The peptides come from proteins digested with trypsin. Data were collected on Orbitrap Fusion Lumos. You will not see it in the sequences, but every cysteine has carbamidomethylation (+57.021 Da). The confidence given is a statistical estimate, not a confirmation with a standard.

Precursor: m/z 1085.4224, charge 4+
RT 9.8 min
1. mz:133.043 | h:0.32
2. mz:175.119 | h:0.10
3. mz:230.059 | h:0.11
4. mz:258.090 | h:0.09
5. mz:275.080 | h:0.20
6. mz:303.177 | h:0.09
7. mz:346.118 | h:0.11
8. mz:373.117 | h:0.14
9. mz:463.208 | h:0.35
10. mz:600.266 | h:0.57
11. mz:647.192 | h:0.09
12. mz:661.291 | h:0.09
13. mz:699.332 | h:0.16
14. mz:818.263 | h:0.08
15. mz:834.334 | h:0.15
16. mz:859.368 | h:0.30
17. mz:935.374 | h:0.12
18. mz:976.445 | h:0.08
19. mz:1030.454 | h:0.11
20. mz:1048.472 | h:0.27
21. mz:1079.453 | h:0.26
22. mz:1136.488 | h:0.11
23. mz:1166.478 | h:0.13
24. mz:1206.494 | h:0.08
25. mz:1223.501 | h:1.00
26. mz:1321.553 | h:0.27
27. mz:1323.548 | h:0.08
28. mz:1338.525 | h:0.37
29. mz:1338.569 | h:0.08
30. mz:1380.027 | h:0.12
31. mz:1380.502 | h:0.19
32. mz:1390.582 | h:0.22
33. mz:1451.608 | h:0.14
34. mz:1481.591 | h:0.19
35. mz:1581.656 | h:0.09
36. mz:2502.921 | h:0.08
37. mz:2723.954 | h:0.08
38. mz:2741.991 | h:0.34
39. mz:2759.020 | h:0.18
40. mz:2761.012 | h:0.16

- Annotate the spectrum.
  175.12	y1
303.18	y2
463.21	y3
600.27	y4
699.33	y5
859.37	y6
1079.45	y8
1166.48	y9
1223.50	y10
1338.53	y11
1451.61	y12
2759.02	y23
1380.03	y23++
275.08	b2
346.12	b3
834.33	b7
935.37	b8
1048.47	b9
1321.55	b12
661.29	b12++
1481.59	b13
1206.49	y10-NH3
2741.99	y23-NH3
1030.45	b9-H2O
133.04	a1
258.09	internal PC
373.12	internal PCD
647.19	internal PCDCN

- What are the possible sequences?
    CNAGFFHTLSGECVPCDCNGNSNECLDGSGYCVHCQR (high)

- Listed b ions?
  b2, b3, b7, b8, b9, b12 and b13.

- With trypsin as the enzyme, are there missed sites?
  No missed cleavages.

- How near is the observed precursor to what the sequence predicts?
  +0.2 ppm, based on a calculated m/z of 1085.4221.

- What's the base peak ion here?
  That's y10 at m/z 1223.501, in other words the last 10 residues (GSGYCVHCQR), charge 1+.